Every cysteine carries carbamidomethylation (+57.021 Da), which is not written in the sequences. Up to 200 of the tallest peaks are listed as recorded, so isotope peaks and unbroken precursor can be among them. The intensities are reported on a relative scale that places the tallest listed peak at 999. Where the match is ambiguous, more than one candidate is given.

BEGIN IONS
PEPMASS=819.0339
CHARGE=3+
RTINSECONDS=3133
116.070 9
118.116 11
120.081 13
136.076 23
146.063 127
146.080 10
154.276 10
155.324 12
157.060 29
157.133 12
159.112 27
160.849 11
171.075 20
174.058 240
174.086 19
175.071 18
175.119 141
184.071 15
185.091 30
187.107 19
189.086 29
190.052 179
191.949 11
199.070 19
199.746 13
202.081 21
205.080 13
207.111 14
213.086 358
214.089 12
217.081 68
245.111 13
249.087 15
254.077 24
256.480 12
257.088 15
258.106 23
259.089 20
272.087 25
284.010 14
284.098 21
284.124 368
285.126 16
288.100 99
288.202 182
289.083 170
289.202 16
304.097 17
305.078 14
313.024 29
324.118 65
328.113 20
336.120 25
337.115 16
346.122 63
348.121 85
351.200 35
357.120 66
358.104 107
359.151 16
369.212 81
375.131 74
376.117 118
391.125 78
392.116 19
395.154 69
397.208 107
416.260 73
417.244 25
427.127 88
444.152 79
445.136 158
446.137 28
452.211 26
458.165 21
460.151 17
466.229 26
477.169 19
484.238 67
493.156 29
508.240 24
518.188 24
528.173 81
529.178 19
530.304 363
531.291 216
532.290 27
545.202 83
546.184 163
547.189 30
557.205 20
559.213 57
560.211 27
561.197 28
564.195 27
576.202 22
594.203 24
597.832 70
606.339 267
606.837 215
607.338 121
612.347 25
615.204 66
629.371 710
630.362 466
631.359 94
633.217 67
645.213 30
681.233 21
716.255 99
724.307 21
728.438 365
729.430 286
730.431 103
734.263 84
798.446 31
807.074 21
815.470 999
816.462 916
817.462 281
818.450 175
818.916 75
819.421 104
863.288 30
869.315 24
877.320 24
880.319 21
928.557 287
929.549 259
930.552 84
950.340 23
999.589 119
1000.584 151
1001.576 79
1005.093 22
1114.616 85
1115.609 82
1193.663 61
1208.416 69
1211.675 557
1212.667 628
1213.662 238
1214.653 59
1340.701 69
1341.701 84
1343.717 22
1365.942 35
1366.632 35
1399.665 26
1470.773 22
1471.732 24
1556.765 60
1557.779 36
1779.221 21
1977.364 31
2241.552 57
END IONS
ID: (carb)-MNSSTSTM(ox)SEEPDALSVVNQLR
Match probability: 0.80
Other candidates: (carb)-M(ox)NSSTSTMSEEPDALSVVNQLR 0.10
The peaks do not settle the modification site.
Source protein: Armadillo repeat-containing protein 1 (ARMC1, Q9NVT9)
Species: Homo sapiens
Neutral mass: 2454.080 Da
Peak annotations under the best match:
- y1, 175.12
- y2, 288.20
- y3, 416.26
- y4, 530.30
- y5, 629.37
- y6, 728.44
- y7, 815.47
- y8, 928.56
- y9, 999.59
- y10, 1114.62
- y11, 1211.68
- y11++, 606.34
- y12, 1340.70
- y5-NH3, 612.35
- y7-NH3, 798.45
- y11-H2O, 1193.66
- y11-NH3++, 597.83
- int. PDA, 284.12
- int. SEE-H2O, 328.11
- int. STM(ox), 336.12
- int. SEE, 346.12
- int. PDAL, 397.21
- int. PDALS, 484.24
- int. M(ox)SEE, 493.16
- int. PDA M+1, 285.13
- y11++ M+1, 606.84
- y11++ M+2, 607.34
- y12 M+1, 1341.70

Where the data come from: Origin (species): Homo sapiens. Protease used: trypsin. MS/MS fragmentation: HCD.